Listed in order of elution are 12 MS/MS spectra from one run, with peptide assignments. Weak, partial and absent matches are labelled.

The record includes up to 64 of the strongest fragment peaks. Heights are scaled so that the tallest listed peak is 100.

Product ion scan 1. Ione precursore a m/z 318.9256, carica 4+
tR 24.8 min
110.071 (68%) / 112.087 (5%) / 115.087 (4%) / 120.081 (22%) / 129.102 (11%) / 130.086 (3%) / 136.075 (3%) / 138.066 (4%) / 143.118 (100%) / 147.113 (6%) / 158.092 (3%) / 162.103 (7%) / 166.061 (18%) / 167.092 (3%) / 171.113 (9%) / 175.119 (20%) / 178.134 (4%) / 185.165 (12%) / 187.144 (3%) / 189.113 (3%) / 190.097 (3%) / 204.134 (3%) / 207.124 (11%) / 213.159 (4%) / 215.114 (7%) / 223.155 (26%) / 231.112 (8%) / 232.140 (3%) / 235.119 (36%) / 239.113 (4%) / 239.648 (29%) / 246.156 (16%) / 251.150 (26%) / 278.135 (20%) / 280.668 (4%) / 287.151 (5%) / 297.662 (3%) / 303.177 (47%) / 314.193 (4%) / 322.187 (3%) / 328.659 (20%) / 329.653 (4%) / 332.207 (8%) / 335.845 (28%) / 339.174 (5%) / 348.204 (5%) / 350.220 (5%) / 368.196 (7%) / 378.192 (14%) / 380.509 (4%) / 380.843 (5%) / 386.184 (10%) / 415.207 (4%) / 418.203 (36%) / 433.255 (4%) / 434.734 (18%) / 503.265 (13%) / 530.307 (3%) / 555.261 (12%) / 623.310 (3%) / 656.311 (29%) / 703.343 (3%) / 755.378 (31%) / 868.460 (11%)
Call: GIPHLVTHD(cam)AR 65%
Ions assigned: 110.071: imm H | 112.087: imm R-NH3 | 143.118: a2 | 158.092: y1-NH3 | 171.113: b2 | 175.119: y1 | 185.165: internal-LV-CO | 207.124: internal-PH-CO | 213.159: internal-LV | 223.155: internal-HL-CO | 235.119: internal-PH | 239.113: internal-TH | 246.156: y2 | 251.150: internal-HL | 278.135: y4++ | 328.659: y5++ | 335.845: y8+++ | 348.204: internal-IPH | 350.220: internal-HLV | 368.196: y9+++ | 378.192: y6++ | 418.203: y3 | 434.734: y7++ | 503.265: y8++ | 555.261: y4 | 656.311: y5 | 755.378: y6 | 868.460: y7

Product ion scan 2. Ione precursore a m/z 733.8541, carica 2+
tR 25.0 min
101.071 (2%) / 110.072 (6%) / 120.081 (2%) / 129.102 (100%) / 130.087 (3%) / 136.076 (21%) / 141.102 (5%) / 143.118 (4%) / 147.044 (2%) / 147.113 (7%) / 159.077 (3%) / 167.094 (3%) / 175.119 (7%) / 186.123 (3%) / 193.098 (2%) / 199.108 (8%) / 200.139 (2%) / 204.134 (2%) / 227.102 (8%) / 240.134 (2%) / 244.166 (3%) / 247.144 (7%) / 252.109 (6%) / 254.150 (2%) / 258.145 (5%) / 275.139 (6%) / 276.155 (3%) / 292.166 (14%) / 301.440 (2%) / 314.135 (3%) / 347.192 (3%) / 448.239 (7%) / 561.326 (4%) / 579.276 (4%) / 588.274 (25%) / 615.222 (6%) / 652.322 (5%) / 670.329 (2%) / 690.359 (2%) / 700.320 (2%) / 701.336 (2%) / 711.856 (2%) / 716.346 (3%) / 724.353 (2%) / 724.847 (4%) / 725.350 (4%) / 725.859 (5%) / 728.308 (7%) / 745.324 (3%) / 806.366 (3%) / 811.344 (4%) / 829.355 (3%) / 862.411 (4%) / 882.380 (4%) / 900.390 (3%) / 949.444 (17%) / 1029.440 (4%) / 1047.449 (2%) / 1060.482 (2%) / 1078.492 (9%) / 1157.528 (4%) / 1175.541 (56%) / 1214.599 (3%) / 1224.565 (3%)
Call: YKPESD(cam)ELTAEK 65%; alternatively YKPESDE(cam)LTAEK 10%
Ions assigned (first sequence): 129.102: y1-H2O | 130.087: y1-NH3 | 136.076: imm Y | 147.113: y1 | 199.108: internal-PE-CO | 227.102: internal-PE | 258.145: y2-H2O | 275.139: b2-NH3 | 276.155: y2 | 292.166: b2 | 314.135: internal-PES | 347.192: y3 | 448.239: y4 | 561.326: y5 | 588.274: y10++ | 615.222: internal-PESD(cam)E | 652.322: y11++ | 724.847: p-H2O++ | 725.350: p-H2O++ isotope | 728.308: internal-PESD(cam)EL | 862.411: y7 | 949.444: y8 | 1060.482: y9-H2O | 1078.492: y9 | 1157.528: y10-H2O | 1175.541: y10

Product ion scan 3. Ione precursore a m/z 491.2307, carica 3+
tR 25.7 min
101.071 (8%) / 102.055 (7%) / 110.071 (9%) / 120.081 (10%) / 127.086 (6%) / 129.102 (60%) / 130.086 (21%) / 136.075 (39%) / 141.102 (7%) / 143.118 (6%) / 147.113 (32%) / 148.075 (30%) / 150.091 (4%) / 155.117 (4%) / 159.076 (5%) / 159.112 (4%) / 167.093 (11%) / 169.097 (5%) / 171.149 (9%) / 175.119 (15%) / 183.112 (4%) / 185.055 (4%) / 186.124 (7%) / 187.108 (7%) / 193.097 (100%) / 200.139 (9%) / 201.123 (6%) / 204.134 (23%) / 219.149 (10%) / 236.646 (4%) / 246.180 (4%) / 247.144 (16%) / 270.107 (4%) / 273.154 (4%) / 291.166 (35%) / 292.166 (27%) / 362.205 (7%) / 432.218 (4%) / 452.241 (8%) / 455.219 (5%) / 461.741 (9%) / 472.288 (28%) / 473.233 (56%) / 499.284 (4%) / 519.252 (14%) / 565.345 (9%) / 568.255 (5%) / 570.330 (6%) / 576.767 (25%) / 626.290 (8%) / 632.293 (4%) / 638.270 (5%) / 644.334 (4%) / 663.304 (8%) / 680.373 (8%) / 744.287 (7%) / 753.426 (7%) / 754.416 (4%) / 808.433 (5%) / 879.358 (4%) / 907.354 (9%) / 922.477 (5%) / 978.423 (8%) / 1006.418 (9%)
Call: (cam)-YVDDNQDRYVK 85%
Modified residues: carbamidomethylation on the N-terminus
Cleavages seen: 9 of 10
Ions assigned: 101.071: imm Q | 129.102: y1-H2O | 130.086: y1-NH3 | 136.075: imm Y | 147.113: y1 | 193.097: a1 | 246.180: y2 | 292.166: a2 | 461.741: y7++ | 519.252: y8++ | 565.345: y4 | 568.255: y9-NH3++ | 576.767: y9++ | 626.290: y10++ | 663.304: b10++ | 680.373: y5 | 808.433: y6 | 907.354: b7 | 922.477: y7

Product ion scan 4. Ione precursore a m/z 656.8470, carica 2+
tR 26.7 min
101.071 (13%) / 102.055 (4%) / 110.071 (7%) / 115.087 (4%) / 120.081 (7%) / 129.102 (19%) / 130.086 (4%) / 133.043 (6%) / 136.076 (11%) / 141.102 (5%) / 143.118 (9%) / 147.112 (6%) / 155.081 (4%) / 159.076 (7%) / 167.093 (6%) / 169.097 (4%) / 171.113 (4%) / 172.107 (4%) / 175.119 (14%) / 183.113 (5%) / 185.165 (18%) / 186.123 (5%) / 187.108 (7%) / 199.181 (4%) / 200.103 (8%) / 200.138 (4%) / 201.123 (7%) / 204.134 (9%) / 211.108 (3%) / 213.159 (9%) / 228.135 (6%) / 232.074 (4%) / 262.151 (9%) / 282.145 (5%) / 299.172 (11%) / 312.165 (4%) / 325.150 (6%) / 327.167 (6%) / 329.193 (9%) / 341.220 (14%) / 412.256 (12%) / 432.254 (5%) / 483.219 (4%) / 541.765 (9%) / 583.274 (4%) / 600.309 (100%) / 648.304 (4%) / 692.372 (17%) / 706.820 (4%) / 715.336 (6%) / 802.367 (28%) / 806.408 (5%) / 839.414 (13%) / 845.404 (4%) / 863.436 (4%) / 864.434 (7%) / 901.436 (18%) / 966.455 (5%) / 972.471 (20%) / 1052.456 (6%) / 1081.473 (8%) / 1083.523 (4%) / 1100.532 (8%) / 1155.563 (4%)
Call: not identified

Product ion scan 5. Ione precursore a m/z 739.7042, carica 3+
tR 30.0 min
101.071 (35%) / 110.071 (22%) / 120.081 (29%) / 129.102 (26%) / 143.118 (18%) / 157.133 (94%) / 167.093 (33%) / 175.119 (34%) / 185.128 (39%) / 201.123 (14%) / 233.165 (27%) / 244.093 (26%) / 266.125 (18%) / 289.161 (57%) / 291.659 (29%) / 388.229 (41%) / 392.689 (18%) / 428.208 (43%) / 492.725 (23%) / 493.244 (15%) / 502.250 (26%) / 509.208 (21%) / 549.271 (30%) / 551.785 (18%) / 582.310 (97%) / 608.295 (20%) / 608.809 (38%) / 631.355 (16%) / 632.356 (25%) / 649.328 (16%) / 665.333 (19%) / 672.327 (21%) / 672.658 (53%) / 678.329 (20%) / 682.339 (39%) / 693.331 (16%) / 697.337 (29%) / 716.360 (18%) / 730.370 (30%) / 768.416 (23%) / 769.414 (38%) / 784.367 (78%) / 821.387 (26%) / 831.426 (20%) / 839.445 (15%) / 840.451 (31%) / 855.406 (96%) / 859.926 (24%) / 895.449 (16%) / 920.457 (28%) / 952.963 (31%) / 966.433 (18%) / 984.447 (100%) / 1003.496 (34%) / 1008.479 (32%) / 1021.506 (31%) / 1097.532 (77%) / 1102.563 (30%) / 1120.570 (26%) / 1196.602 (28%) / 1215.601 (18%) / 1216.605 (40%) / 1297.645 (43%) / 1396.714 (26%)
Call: ALQDAGHQVTVLEASDH(cam)VGGR 90%
Modified residues: carbamidomethylation on H17
Cleavages seen: 18 of 20
Ions assigned: 101.071: imm Q | 110.071: imm H | 157.133: a2 | 175.119: y1 | 185.128: b2 | 201.123: internal-VT | 244.093: internal-QD | 266.125: internal-HQ | 289.161: y3 | 291.659: y5++ | 388.229: y4 | 392.689: y7++ | 492.725: y9++ | 502.250: b10-H2O++ | 549.271: y10++ | 551.785: b11-H2O++ | 582.310: y5 | 649.328: y12++ | 665.333: a7 | 678.329: y19+++ | 693.331: b7 | 697.337: y6 | 784.367: y7 | 821.387: b8 | 831.426: y15++ | 855.406: y8 | 859.926: y16++ | 895.449: y17++ | 920.457: b9 | 952.963: y18++ | 966.433: y9-H2O | 984.447: y9 | 1003.496: b10-H2O | 1008.479: y19-NH3++ | 1021.506: b10 | 1097.532: y10 | 1102.563: b11-H2O | 1120.570: b11 | 1196.602: y11 | 1297.645: y12 | 1396.714: y13

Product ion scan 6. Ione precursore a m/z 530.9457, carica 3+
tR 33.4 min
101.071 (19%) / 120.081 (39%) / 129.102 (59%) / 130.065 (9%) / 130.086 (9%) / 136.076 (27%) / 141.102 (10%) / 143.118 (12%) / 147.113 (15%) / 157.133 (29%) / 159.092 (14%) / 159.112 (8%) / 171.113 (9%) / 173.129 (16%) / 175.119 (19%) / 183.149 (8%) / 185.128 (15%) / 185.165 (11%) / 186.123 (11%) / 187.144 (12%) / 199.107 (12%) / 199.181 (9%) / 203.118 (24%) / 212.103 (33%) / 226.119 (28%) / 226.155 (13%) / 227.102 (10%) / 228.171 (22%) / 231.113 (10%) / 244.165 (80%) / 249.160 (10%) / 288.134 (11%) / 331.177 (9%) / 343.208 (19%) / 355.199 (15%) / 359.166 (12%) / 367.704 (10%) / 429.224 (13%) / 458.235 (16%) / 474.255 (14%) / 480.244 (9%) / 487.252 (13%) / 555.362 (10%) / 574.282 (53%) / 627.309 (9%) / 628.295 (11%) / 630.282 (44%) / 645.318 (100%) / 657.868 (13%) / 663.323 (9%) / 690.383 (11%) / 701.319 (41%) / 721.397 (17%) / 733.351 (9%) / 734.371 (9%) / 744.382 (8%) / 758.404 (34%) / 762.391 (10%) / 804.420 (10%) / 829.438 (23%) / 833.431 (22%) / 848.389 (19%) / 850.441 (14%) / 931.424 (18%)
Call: (cam)-GKWFSVALASNEPK 60%; alternatively GK(cam)WFSVALASNEPK 10%
Ions assigned (first sequence): 120.081: imm F | 129.102: y1-H2O | 130.086: y1-NH3 | 143.118: internal-VA-CO | 147.113: y1 | 157.133: internal-AL-CO | 159.092: imm W | 171.113: internal-VA | 185.128: internal-AL | 199.107: internal-EP-CO | 226.119: b2-NH3 | 226.155: y2-H2O | 227.102: internal-EP | 244.165: y2 | 355.199: y3-H2O | 429.224: b3 | 487.252: y4 | 574.282: y5 | 627.309: y6-H2O | 628.295: y6-NH3 | 645.318: y6 | 663.323: b5 | 744.382: b6-H2O | 758.404: y7 | 762.391: b6 | 829.438: y8 | 833.431: b7

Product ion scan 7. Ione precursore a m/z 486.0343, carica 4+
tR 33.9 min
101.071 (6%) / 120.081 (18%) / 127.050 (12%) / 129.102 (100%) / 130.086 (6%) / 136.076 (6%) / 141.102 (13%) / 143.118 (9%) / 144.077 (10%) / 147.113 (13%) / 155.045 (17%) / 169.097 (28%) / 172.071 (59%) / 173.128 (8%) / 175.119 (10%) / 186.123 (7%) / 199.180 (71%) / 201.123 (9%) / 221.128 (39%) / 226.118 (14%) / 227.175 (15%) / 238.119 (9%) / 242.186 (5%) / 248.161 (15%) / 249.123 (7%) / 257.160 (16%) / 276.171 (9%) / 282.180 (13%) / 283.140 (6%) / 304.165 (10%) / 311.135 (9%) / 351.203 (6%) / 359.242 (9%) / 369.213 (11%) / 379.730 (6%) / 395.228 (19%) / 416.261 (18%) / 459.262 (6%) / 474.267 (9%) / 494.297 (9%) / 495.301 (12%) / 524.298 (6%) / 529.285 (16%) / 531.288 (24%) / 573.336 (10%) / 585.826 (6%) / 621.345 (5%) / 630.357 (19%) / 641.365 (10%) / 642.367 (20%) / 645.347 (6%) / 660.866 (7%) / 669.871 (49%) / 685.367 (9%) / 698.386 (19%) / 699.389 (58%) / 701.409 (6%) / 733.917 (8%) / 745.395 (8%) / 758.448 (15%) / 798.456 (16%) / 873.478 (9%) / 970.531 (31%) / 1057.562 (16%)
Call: LITFKPALSPDKVD(cam)ALR 60%
Ions assigned: 120.081: imm F | 175.119: y1 | 199.180: a2 | 227.175: b2 | 282.180: internal-PAL | 359.242: y3 | 369.213: internal-PALS | 379.730: y6++ | 529.285: y9++ | 531.288: y4 | 585.826: y10++ | 621.345: y11++ | 630.357: y5 | 660.866: y12-H2O++ | 669.871: y12++ | 733.917: y13++ | 758.448: y6 | 873.478: y7 | 970.531: y8 | 1057.562: y9

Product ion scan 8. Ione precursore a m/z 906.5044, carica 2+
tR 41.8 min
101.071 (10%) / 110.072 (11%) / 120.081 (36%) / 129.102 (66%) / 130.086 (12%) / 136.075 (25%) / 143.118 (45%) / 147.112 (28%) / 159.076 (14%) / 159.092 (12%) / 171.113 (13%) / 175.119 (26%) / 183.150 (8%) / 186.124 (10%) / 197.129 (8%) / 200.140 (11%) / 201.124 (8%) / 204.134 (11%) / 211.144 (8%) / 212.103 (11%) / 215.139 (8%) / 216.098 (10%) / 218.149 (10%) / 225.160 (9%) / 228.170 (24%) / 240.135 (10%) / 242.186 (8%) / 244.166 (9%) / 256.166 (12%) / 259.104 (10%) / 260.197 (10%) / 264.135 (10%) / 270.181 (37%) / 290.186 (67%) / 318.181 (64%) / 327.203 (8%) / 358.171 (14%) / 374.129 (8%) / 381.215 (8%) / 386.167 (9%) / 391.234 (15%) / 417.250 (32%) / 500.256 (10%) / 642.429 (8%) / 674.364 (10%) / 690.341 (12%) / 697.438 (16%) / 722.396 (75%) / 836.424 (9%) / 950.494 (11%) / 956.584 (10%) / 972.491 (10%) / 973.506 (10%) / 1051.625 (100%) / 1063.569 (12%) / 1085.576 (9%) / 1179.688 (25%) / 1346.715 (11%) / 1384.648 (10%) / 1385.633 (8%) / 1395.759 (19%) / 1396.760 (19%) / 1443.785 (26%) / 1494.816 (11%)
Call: (cam)-LFVSEGAPGSLPVLAAAR 40%
Ions assigned: 120.081: imm F | 143.118: a1 | 171.113: b1 | 175.119: y1 | 256.166: internal-LAA | 290.186: a2 | 318.181: b2 | 327.203: internal-LAAA | 417.250: b3 | 690.341: b6 | 697.438: y7 | 1051.625: y11 | 1179.688: y13 | 1395.759: y15 | 1396.760: y15 isotope | 1494.816: y16

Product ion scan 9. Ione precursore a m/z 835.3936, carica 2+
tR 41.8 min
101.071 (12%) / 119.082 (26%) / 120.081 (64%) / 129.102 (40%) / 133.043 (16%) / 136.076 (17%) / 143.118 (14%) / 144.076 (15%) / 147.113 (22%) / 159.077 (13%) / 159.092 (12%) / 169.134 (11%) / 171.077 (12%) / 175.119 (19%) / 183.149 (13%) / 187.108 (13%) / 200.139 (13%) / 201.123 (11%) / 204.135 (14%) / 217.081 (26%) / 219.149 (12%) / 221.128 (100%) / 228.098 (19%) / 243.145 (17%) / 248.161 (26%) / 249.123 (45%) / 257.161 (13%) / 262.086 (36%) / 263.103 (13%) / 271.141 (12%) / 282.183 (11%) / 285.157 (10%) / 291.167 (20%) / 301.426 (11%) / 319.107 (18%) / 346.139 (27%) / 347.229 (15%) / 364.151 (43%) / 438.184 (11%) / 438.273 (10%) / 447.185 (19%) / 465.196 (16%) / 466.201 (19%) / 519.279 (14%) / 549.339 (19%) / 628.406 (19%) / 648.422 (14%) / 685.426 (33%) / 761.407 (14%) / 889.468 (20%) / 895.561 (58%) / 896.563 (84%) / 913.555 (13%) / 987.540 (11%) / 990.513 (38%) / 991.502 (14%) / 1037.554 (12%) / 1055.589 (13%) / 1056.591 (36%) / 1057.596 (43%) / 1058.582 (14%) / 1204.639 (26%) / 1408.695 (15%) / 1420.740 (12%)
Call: TC(cam)GFDVTGALED(cam)ISK 70%
Ions assigned: 120.081: imm F | 129.102: y1-H2O | 133.043: imm C(cam) | 147.113: y1 | 262.086: b2 | 319.107: b3 | 347.229: y3 | 519.279: y4 | 761.407: y6 | 889.468: y8 | 990.513: y9 | 1408.695: y13

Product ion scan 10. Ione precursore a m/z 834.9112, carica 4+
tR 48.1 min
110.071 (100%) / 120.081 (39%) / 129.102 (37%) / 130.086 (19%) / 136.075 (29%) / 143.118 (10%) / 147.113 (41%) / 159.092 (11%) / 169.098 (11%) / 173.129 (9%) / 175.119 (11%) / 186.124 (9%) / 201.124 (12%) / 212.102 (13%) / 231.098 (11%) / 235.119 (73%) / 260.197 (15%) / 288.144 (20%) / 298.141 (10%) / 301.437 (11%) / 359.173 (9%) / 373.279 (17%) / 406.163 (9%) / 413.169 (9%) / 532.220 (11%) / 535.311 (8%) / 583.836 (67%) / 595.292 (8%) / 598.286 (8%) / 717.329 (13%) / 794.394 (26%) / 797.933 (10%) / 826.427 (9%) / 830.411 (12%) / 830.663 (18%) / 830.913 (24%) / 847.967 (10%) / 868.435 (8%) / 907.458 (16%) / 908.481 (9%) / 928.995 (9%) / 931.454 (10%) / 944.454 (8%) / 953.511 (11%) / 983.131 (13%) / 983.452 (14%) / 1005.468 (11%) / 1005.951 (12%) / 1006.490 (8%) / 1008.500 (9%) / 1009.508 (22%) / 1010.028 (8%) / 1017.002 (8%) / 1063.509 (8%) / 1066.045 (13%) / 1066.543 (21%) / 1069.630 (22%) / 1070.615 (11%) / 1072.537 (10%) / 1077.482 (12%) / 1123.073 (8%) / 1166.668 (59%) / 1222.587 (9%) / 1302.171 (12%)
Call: HPAEN(deam)GKPNFLNC(cam)YVSGFHPPEIEIDLLK 80%
Ions assigned: 110.071: imm H | 120.081: imm F | 129.102: y1-H2O | 130.086: y1-NH3 | 136.075: imm Y | 147.113: y1 | 169.098: internal-PA | 186.124: internal-GK | 212.102: internal-PN | 235.119: b2 | 260.197: y2 | 288.144: b3-H2O | 298.141: internal-PAE | 359.173: b7-H2O++ | 373.279: y3 | 413.169: internal-PAEN(deam) | 532.220: b5-H2O | 535.311: y9++ | 583.836: y10++ | 595.292: b11-NH3++ | 598.286: internal-PAEN(deam)GK | 717.329: b7-H2O | 797.933: y14++ | 830.411: p-H2O++++ | 830.663: p-NH3++++ | 830.913: p-NH3++++ isotope | 928.995: y16++ | 1077.482: b19-NH3++ | 1166.668: y10

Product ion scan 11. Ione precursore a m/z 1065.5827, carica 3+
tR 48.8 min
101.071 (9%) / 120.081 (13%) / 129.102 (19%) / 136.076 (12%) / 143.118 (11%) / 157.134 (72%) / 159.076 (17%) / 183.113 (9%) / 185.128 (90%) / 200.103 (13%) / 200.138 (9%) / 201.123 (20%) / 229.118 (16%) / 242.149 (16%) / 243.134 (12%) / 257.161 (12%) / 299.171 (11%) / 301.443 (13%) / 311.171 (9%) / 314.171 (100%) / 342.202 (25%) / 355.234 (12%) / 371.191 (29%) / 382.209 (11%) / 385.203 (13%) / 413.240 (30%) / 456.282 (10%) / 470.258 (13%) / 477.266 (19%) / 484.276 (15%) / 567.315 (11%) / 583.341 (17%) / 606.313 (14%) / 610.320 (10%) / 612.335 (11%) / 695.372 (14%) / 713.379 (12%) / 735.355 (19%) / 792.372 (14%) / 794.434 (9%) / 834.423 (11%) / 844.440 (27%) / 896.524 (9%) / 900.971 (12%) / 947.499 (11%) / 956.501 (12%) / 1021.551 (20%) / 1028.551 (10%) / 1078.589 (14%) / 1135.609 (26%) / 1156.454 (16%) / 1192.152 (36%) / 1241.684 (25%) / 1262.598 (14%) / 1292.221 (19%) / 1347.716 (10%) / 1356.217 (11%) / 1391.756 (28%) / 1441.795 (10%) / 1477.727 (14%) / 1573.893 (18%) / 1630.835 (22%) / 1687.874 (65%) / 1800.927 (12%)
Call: ALEVAQTVIDILQLPISKE(cam)ELVEETQTK 35%; alternatively ALEVAQTVIDILQLPISKEE(cam)LVEETQTK 35%
Ions assigned (first sequence): 101.071: imm Q | 129.102: y1-H2O | 157.134: a2 | 183.113: internal-TV-H2O | 185.128: b2 | 200.103: internal-AQ | 201.123: internal-TV | 229.118: internal-EV | 242.149: internal-LQ | 243.134: internal-LE | 299.171: internal-VAQ | 314.171: b3 | 342.202: internal-LEV | 355.234: internal-ILQ | 413.240: b4 | 456.282: a5 | 470.258: internal-DILQ | 477.266: y4 | 484.276: b5 | 606.313: y5 | 612.335: b6 | 695.372: b7-H2O | 713.379: b7 | 735.355: y6 | 794.434: b8-H2O | 834.423: y7 | 844.440: y14++ | 900.971: y15++ | 947.499: y8 | 956.501: y16-NH3++ | 1021.551: y17++ | 1135.609: y19++ | 1192.152: y20++ | 1241.684: y21++ | 1262.598: y10 | 1292.221: y22++ | 1347.716: y23-NH3++ | 1391.756: y24++ | 1477.727: y12 | 1687.874: y14

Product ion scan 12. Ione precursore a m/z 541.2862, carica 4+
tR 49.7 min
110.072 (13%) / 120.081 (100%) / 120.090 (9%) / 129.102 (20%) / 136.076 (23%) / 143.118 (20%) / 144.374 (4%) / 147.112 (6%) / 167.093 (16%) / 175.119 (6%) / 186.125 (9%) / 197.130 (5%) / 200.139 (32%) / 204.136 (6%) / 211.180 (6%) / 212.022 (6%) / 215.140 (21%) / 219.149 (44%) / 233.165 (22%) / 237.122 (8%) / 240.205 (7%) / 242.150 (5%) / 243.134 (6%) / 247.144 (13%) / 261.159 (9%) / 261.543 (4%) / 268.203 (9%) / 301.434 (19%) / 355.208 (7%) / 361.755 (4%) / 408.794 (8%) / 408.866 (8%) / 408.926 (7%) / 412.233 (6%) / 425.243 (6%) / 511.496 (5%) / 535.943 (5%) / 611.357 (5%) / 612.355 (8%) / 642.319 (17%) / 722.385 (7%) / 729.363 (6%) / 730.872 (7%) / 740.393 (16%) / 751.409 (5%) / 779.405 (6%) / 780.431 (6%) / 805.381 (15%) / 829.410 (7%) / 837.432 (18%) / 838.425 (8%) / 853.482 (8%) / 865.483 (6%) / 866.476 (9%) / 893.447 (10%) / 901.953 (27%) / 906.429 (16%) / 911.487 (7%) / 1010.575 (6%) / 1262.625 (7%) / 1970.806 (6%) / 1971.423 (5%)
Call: VFLENVIRDAVTYTE(cam)HAK 40%; alternatively VFLENVIRDAVTYTEH(cam)AK 35%
Ions assigned (first sequence): 110.072: imm H | 120.081: imm F | 129.102: y1-H2O | 136.076: imm Y | 147.112: y1 | 200.139: y2-H2O | 215.140: internal-LE-CO | 219.149: a2 | 233.165: internal-FL-CO | 243.134: internal-LE | 247.144: b2 | 261.159: internal-FL | 355.208: y3 | 642.319: y5 | 730.872: y12++ | 805.381: y6 | 837.432: y14++ | 893.447: y15-NH3++ | 901.953: y15++ | 906.429: y7

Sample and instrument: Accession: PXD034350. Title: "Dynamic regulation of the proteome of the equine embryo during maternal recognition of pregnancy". The analysed material came from Equus caballus. Sample conditions: material: embryo (conceptus). Proteins were cut into peptides with trypsin. The instrument was Q Exactive HF, and the fragmentation method was HCD.